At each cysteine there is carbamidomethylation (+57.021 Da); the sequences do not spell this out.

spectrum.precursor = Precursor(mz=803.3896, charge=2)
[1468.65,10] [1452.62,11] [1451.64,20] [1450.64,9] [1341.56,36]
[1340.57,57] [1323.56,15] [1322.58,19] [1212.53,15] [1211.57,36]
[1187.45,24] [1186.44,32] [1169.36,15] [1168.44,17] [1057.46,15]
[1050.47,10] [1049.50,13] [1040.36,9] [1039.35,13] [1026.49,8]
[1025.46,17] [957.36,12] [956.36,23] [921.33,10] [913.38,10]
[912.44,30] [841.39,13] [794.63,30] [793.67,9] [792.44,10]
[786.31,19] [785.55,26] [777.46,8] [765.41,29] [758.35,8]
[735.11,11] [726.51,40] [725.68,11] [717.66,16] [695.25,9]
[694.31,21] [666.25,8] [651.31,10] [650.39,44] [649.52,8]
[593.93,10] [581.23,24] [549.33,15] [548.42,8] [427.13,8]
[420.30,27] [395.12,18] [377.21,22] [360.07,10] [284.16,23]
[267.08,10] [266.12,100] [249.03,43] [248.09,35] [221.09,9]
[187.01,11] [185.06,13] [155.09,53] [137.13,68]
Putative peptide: HQEGEIFDTEK(+8)EK(+8) (very strong)
Modified residues: a heavy SILAC label on K11 and a heavy SILAC label on K13
Formula: C56[13C]12H104N14[15N]4O26
Protein's organism: Homo sapiens
Observed mass: 1604.765 Da
Order not shown by the fragments: G4-E5
Peak assignments:
[1468.65,10] [y12] [1452.62,11] [b12 isotope] [1451.64,20] [b12] [1450.64,9] [y12-18] [1341.56,36] [y11 isotope]
[1340.57,57] [y11] [1323.56,15] [b11 isotope] [1322.58,19] [b11] [1212.53,15] [y10 isotope] [1211.57,36] [y10]
[1187.45,24] [b10 isotope] [1186.44,32] [b10] [1169.36,15] [b10-18 isotope] [1168.44,17] [b10-18] [1057.46,15] [b9]
[1050.47,10] [unassigned] [1049.50,13] [unassigned] [1040.36,9] [b9-18 isotope] [1039.35,13] [b9-18] [1026.49,8] [y8 isotope]
[1025.46,17] [y8] [957.36,12] [b8 isotope] [956.36,23] [b8] [921.33,10] [unassigned] [913.38,10] [y7 isotope]
[912.44,30] [y7] [841.39,13] [b7] [794.63,30] [prec-18(2+)] [793.67,9] [unassigned] [792.44,10] [unassigned]
[786.31,19] [unassigned] [785.55,26] [unassigned] [777.46,8] [unassigned] [765.41,29] [y6] [758.35,8] [unassigned]
[735.11,11] [y12(2+)] [726.51,40] [b12(2+)] [725.68,11] [unassigned] [717.66,16] [unassigned] [695.25,9] [b6 isotope]
[694.31,21] [b6] [666.25,8] [unassigned] [651.31,10] [y5 isotope] [650.39,44] [y5] [649.52,8] [unassigned]
[593.93,10] [b10(2+)] [581.23,24] [b5] [549.33,15] [y4] [548.42,8] [unassigned] [427.13,8] [unassigned]
[420.30,27] [y3] [395.12,18] [b3] [377.21,22] [b3-18] [360.07,10] [unassigned] [284.16,23] [y2]
[267.08,10] [unassigned] [266.12,100] [b2] [249.03,43] [b2-17] [248.09,35] [b2-18] [221.09,9] [unassigned]
[187.01,11] [unassigned] [185.06,13] [unassigned] [155.09,53] [y1] [137.13,68] [y1-18]

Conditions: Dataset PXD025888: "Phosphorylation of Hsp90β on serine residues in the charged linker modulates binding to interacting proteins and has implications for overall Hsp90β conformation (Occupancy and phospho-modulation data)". The sample is from Homo sapiens. Acquired on Orbitrap Fusion. Fragment m/z values are accurate only to about 0.5.